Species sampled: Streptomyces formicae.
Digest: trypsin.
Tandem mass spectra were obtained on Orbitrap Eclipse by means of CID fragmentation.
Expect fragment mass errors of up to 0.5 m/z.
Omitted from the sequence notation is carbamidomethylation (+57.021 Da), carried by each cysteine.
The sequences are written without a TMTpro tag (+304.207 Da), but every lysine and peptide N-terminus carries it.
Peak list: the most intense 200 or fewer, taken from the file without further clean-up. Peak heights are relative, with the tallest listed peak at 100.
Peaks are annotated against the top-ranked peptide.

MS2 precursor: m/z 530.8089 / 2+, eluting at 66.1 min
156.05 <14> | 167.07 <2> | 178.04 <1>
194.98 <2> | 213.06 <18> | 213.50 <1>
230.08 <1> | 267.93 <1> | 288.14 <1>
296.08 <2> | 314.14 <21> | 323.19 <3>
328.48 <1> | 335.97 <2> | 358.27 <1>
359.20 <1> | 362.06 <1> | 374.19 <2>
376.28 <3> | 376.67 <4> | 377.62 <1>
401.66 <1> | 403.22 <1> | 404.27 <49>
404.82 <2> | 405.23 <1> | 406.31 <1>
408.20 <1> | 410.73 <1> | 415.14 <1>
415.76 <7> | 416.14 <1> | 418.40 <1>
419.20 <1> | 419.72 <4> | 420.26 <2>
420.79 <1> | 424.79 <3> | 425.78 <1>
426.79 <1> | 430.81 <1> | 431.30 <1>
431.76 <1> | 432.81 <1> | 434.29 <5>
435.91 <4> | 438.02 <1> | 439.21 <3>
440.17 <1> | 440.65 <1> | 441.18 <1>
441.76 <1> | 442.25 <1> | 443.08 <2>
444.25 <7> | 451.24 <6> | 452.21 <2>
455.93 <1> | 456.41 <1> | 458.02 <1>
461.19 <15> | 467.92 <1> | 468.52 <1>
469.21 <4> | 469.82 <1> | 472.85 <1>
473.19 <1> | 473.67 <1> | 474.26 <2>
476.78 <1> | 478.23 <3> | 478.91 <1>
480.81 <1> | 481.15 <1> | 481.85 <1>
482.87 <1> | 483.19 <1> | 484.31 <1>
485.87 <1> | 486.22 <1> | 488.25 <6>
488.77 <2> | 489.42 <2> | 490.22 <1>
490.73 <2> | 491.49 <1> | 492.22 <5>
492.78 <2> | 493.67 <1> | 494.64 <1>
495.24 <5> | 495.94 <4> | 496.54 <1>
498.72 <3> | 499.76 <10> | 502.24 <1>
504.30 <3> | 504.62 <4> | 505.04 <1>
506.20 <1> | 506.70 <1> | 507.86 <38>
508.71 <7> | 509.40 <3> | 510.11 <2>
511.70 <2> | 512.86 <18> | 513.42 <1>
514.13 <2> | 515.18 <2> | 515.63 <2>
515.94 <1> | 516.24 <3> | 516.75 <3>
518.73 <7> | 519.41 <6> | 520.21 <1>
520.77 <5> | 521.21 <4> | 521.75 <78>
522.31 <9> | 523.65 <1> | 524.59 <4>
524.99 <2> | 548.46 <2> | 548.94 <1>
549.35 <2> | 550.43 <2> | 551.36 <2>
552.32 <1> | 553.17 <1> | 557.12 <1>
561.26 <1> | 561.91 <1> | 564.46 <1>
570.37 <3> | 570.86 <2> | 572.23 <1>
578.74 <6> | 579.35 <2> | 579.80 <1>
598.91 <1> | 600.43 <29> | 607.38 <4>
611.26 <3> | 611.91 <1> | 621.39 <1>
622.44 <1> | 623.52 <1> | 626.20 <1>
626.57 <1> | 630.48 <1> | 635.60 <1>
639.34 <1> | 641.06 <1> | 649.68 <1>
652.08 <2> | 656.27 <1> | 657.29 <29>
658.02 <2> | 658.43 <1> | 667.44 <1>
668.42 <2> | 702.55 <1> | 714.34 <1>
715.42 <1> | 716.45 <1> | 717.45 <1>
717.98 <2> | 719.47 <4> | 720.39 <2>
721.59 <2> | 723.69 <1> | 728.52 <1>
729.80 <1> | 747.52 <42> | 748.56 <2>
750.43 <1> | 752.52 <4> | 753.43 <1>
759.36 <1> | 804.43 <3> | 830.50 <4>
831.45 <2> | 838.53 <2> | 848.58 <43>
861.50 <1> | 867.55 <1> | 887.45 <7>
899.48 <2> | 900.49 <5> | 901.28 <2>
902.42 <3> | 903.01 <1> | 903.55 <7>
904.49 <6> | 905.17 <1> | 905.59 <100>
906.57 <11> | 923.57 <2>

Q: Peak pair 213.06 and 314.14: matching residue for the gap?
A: A gap of 101.08 fits threonine (T), residue mass 101.05.

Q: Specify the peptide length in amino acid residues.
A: It contains 7 residues.

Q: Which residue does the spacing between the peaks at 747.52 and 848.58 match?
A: The interval measures 101.06 and matches threonine (T), residue mass 101.05.

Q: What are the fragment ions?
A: 156.05 y1; 213.06 y2; 314.14 y3; 461.19 y4; 657.29 y6; 404.27 b1; 600.43 b3; 747.52 b4; 848.58 b5; 905.59 b6; 830.50 b5-H2O; 887.45 b6-H2O; 376.28 a1; 719.47 a4; 521.75 precursor-H2O++; 748.56 b4 M+1; 831.45 b5-H2O M+1; 906.57 b6 M+1

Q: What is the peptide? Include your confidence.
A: VPVFTGH (confidence 0.98)

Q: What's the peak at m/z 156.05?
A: The signal at m/z 156.05 corresponds to y1, namely the last residue (H), charge 1+.

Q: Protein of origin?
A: Aspartate-semialdehyde dehydrogenase (asd, A0A291Q8I2), residues 243 to 249.